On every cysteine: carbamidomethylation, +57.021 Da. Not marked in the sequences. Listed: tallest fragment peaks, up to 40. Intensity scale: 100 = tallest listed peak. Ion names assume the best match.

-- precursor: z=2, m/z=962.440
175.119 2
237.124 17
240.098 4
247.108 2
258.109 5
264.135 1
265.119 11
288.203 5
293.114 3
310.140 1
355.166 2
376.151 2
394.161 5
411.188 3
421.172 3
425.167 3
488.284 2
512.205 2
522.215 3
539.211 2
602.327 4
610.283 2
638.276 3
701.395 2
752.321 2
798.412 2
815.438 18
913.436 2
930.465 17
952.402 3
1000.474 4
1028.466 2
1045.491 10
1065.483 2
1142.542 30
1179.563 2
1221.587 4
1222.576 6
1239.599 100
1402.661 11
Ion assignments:
ion	m/z
y1 +R	175.119
y2 +L	288.203
y4 +AE	488.284
y5 +N	602.327
y6 +V	701.395
y7 +N	815.438
y8 +D	930.465
y9 +D	1045.491
y10 +P	1142.542
y11 +P	1239.599
y12 +Y	1402.661
b2 +TY	265.119
b3 +E	394.161
b4 +Q	522.215
y7-NH3	798.412
y8-NH3	913.436
y9-NH3	1028.466
y11-H2O	1221.587
y11-NH3	1222.576
b2-H2O	247.108
b3-H2O	376.151
a2	237.124
int(EQ-H2O)	240.098
int(EQ)	258.109
int(YE)	293.114
int(PPD)	310.140
int(YEQ)	421.172
int(PPDD)	425.167
int(PPDDN)	539.211
int(PPDDNV)	638.276
Proposed peptides:
1) TYEQYPPDDNVNAELR | 0.99
Calculated mass: 1922.8646 Da
Explained intensity: 93%
From protein: MICOS complex subunit (g.28032, A0A1B6F9X7)
Neutral mass: 1922.865 Da

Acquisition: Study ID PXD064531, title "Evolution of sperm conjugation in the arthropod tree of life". Experimental condition: organism: Cuerna striata; material: spermatostyles (pooled from several males); extract: SDS-PAGE gel slice, in-gel tryptic digest; fraction: gel slice 4. Digest: trypsin. Run on Orbitrap Fusion Lumos.